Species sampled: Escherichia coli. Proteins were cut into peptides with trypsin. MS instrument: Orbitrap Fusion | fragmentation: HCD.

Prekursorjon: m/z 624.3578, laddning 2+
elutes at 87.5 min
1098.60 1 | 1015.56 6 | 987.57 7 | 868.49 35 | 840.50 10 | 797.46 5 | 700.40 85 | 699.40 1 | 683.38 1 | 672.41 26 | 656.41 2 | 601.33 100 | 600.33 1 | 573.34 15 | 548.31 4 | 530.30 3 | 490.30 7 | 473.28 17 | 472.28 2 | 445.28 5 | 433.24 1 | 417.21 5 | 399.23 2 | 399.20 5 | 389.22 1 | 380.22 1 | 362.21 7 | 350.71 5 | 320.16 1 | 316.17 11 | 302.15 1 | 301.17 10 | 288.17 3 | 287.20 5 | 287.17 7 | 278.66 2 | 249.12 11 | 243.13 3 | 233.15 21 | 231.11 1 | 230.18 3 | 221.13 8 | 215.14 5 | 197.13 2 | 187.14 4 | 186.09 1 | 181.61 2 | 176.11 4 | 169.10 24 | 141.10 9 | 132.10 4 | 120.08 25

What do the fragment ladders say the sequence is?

Precursor neutral mass is 1246.701 Da (m/z 624.3578, charge state 2+).

y ladder (C-terminus first), start = water + proton (19.018):
y1 132.10: +113.08 = L/I
y2 233.15: +101.05 = T
y3 380.22: +147.07 = F
y5 548.31: +168.09 = possibly A + P
Step from the final y ion to the whole peptide (MH+): 699.40 = residues not identified by this step

b series | from N-terminus | start H+ (1.007):
b2 473.28: +472.27 = possibly G + W, after taking off the terminal +229.16
b3 601.33: +128.05 = Q
b4 700.40: +99.07 = V
b5 797.46: +97.06 = P
b6 868.49: +71.03 = A
b7 1015.56: +147.07 = F
The whole peptide (MH+ - H2O) lies 214.14 above the last b ion, matching possibly L/I + T

From these steps alone: <gap 472.27>QVPAFTL. L stands for leucine or isoleucine, which have the same mass.

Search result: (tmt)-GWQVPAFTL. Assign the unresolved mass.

472.27 Da is (tmt)-GW, whose residues add up to 472.264.
Total: 1246.691 Da calculated, 1246.701 Da from the precursor.

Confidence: very strong
Fragment ions: y(1) 132.10 | y(2) 233.15 | y(3) 380.22 | y(5) 548.31 | b(2) 473.28 | b(3) 601.33 | b(4) 700.40 | b(5) 797.46 | b(6) 868.49 | b(7) 1015.56 | y(2)-H2O 215.14 | y(3)-H2O 362.21 | y(4)-H2O 433.24 | y(5)-H2O 530.30 | b(4)-NH3 683.38 | b(8)-H2O 1098.60 | a(2) 445.28 | a(3) 573.34 | a(4) 672.41 | a(6) 840.50 | a(7) 987.57 | PA-CO internal 141.10 | PA internal 169.10 | VP internal 197.13 | FT-CO internal 221.13 | FT-H2O internal 231.11 | FT internal 249.12 | AFT-H2O internal 302.15 | PAF internal 316.17 | AFT internal 320.16 | PAFT internal 417.21 | imm F 120.08